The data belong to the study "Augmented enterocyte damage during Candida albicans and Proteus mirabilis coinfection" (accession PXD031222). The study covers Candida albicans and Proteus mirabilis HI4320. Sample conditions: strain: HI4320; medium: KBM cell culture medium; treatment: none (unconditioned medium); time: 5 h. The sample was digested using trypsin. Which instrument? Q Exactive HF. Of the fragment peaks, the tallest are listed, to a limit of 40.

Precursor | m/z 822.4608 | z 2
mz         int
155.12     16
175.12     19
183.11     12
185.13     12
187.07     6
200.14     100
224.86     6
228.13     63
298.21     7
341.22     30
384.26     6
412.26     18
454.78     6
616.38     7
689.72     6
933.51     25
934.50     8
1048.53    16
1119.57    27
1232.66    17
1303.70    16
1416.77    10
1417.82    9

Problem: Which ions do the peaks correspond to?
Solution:
175.12	y1
616.38	y5
933.51	y8
1048.53	y9
1119.57	y10
1232.66	y11
1303.70	y12
1416.77	y13
228.13	b2
341.22	b3
412.26	b4
384.26	y3-NH3
200.14	a2
185.13	internal IA
187.07	internal AD
298.21	internal IIA

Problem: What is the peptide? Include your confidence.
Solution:
#1 NIIAIADSMVSQLLR, very strong, 99%

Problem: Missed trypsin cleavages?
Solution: It has none.

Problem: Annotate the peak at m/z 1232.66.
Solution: The signal at m/z 1232.66 corresponds to y11, namely the last 11 residues (IADSMVSQLLR), charge 1+.

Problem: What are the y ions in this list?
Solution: y1, y5, y8, y9, y10, y11, y12 and y13.

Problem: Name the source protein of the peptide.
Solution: Aspartate-semialdehyde dehydrogenase (usg, B4EZF8, Proteus mirabilis), residues 125 to 139.